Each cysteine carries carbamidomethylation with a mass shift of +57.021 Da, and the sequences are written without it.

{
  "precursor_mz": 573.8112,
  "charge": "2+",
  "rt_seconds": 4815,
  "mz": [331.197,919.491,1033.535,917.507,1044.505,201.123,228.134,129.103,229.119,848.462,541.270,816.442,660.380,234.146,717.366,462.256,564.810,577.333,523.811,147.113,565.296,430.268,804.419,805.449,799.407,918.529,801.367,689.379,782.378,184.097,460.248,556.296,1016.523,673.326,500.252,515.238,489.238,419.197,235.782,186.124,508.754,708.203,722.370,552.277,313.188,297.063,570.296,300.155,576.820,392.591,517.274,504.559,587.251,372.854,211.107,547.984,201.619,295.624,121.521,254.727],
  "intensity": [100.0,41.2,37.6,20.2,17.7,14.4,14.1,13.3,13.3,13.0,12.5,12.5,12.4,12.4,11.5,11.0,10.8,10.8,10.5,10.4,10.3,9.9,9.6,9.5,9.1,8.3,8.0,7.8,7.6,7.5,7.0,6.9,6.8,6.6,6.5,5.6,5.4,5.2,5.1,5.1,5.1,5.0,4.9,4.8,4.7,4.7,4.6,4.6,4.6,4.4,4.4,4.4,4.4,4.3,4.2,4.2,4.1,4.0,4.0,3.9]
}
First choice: INNK[Succinyl]FVPSK
Conf.: 90%
Elemental formula: C52H83N13O16
Calculated mass: 1145.6081 Da
Error: -0.2 ppm
Cleavages seen: 8 of 8
Species: Saccharomyces cerevisiae
Stretches of unproven order: none
Ions assigned:
331.197  y3+
919.491  y7+
1033.535  y8+
228.134  b2+
129.103  y1-H2O+
234.146  y2+
717.366  b5+
564.810  precursor-H2O++
577.333  y5+
147.113  y1+
565.296  precursor-NH3++
430.268  y4+
805.449  y6+
799.407  b6-NH3+
460.248  y7++
1016.523  y8-NH3+
508.754  y8-NH3++
552.277  b4-H2O+
313.188  y3-H2O+
570.296  b4+
517.274  y8++
211.107  b2-NH3+

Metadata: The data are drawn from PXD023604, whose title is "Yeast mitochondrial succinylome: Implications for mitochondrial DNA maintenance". Sample: Saccharomyces cerevisiae. The study maps lysine succinylation of proteins in purified mitochondria of Saccharomyces cerevisiae. Mitoplasts from wild type and an LSC1 deletion strain (succinyl-CoA ligase subunit) were analysed in biological triplicates, with anti-succinyllysine enrichment and a protein background aliquot. The proteins had been digested by trypsin. For these measurements the instrument was LTQ Orbitrap Elite and fragmentation was done by HCD.